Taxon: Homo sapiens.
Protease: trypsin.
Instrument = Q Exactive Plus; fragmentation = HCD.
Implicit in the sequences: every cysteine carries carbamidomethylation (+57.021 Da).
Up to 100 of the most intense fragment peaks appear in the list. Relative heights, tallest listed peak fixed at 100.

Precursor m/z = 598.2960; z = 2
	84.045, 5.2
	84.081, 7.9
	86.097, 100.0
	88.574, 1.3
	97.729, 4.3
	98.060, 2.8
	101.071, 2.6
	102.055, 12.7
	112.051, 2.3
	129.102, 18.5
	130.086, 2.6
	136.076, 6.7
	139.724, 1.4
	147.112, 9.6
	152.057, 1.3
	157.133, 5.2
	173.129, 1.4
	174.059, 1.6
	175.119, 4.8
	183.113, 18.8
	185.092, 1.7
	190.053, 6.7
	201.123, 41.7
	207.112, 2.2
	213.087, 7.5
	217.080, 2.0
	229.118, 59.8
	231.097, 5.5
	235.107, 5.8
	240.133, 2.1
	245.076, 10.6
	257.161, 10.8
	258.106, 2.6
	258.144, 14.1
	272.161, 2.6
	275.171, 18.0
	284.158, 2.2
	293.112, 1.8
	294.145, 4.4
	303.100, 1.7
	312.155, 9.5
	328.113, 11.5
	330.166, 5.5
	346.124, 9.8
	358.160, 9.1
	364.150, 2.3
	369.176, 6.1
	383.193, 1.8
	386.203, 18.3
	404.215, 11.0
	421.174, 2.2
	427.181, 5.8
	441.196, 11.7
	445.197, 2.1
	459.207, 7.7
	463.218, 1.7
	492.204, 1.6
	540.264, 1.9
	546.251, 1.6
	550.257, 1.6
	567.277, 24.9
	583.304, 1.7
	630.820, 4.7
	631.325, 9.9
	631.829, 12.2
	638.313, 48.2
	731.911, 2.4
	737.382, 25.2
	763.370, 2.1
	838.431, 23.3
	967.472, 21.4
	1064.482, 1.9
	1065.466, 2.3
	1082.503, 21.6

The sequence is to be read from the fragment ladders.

The precursor ion (m/z 598.2960, charge 2+) has a neutral mass of 1194.577 Da.

Take water plus a proton (19.018) as the start and read the y series from the C-terminus:
y1 147.112: +128.094 = K
y2 275.171: +128.059 = Q
y3 404.215: +129.044 = E
y4 567.277: +163.062 = Y
y5 638.313: +71.036 = A
y6 737.382: +99.069 = V
y7 838.431: +101.049 = T
y8 967.472: +129.041 = E
y9 1082.503: +115.031 = D
The gap from the last y ion to the whole peptide (MH+) is 113.08, which corresponds to L/I

b series from the N-terminal end, starting value H+ (1.007):
b2 229.118: +228.111 = perhaps D + L/I, or E + V, or M + P (order unknown)
b3 358.160: +129.042 = E
b4 459.207: +101.047 = T

The match is LDETVAYEQK (calculated mass 1194.577 Da). The ladders do not distinguish L from I.

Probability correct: 99%
Interpreted peaks: {"147.11": "y1", "275.17": "y2", "404.22": "y3", "567.28": "y4", "638.31": "y5", "737.38": "y6", "838.43": "y7", "967.47": "y8", "1082.50": "y9", "229.12": "b2", "358.16": "b3", "459.21": "b4", "129.10": "y1-H2O", "130.09": "y1-NH3", "257.16": "y2-H2O", "258.14": "y2-NH3", "386.20": "y3-H2O", "1064.48": "y9-H2O", "1065.47": "y9-NH3", "441.20": "b4-H2O", "540.26": "b5-H2O", "201.12": "a2", "330.17": "a3", "207.11": "internal AY-CO", "213.09": "internal ET-H2O", "217.08": "internal DE-CO", "231.10": "internal ET", "235.11": "internal AY", "245.08": "internal DE", "258.11": "internal EQ", "272.16": "internal TVA", "293.11": "internal YE", "328.11": "internal DET-H2O", "346.12": "internal DET", "364.15": "internal AYE", "421.17": "internal YEQ", "463.22": "internal VAYE", "84.05": "imm(E-H2O)", "84.08": "imm(K-NH3)", "86.10": "imm(L/I)", "101.07": "imm(Q)", "102.06": "imm(E)", "136.08": "imm(Y)"}